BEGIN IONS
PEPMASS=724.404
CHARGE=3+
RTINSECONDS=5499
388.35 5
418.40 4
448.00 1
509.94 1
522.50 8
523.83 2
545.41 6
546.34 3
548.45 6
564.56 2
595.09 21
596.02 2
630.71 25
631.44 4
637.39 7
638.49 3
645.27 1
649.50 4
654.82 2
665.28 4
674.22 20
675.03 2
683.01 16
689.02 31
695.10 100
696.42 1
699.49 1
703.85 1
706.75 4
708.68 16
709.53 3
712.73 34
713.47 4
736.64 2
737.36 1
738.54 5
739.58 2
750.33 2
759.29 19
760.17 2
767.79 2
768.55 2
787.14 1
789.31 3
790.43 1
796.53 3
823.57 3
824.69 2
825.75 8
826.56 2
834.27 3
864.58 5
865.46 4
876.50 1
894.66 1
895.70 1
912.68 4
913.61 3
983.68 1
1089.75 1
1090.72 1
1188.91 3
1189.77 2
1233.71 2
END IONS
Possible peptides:
#1 (tmtpro)-LPSDFPGAVASSTDK(tmtpro)A - strong, 90%
Mods: a TMTpro tag on the N-terminus and a TMTpro tag on K15
Chemical formula: C84[13C]14H157N19[15N]4O31
Calculated monoisotopic mass: 2170.1767 Da
Taxon: Homo sapiens
Neutral mass: 2170.190 Da
Order taken from the database: P2-F5, P6-A8, K15-A16
Assigned peaks: 418.40 = b1, 522.50 = y2, 545.41 = b8++, 595.09 = b9++, 630.71 = b10++, 637.39 = y3, 638.49 = y3 isotope, 674.22 = b11++, 708.68 = b12-H2O++, 738.54 = y4, 739.58 = y4 isotope, 759.29 = b13-H2O++, 825.75 = b14++ or y5, 864.58 = b5, 912.68 = y6, 913.61 = y6 isotope, 1188.91 = b9, 1189.77 = b9 isotope

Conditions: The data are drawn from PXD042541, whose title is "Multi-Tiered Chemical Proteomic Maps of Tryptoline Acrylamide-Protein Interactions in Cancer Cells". This sample is of Homo sapiens origin. The sample: strain: Ramos; material: cells. Proteins were subjected to digestion with trypsin. Ion dissociation was performed by CID. Low-resolution MS/MS; allow 0.5 m/z on fragment masses.